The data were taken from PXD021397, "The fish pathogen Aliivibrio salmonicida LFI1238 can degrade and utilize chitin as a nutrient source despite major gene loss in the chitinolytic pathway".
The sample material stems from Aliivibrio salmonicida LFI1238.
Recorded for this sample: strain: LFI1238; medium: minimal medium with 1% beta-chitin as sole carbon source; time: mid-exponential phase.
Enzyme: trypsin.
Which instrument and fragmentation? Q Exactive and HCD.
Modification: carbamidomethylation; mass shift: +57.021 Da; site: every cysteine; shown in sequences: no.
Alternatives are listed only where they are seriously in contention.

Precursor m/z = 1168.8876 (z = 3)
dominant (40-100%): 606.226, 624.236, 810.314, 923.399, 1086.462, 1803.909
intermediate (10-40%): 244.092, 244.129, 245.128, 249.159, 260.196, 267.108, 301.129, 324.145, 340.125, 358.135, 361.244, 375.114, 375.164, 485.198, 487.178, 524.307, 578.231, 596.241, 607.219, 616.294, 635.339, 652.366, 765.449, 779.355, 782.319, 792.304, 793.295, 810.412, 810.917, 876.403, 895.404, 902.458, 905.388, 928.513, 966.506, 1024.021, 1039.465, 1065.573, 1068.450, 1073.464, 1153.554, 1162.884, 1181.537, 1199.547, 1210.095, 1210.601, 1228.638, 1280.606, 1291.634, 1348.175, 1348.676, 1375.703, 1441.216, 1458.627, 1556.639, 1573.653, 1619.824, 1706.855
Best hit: ENNEHWIYIGSDDKPSPFFYHYIQYTLK 0.99
Modifications: none
Molecular formula: C166H226N38O47
Calculated mass: 3503.6463 Da
Matched intensity: 90%
Bonds covered: 22 of 27
Organism: Aliivibrio salmonicida
Observed mass: 3503.641 Da
What each peak is: 244.092 b2, 244.129 int(DK), 245.128 int(PF), 260.196 y2, 267.108 int(EH), 301.129 int(YH), 324.145 int(HW), 340.125 b3-H2O, 358.135 b3, 361.244 y3, 375.114 int(GSDD), 487.178 b4, 524.307 y4, 596.241 a5, 606.226 b5-H2O, 624.236 b5, 635.339 y5-NH3, 652.366 y5, 765.449 y6, 782.319 a6, 792.304 b6-H2O, 793.295 b6-NH3, 810.314 b6, 810.412 y12++, 810.917 y12++ isotope, 895.404 a7, 902.458 y14++, 905.388 b7-H2O, 923.399 b7, 928.513 y7, 966.506 y15++, 1024.021 y16++, 1065.573 y8, 1068.450 b8-H2O, 1086.462 b8, 1153.554 y19++, 1162.884 p-H2O+++, 1181.537 b9-H2O, 1199.547 b9, 1210.095 y20++, 1210.601 y20++ isotope, 1228.638 y9, 1291.634 y21++, 1348.175 y22++, 1348.676 y22++ isotope, 1375.703 y10, 1441.216 y23++, 1458.627 b12, 1556.639 b13-NH3, 1573.653 b13, 1619.824 y12, 1706.855 y13, 1803.909 y14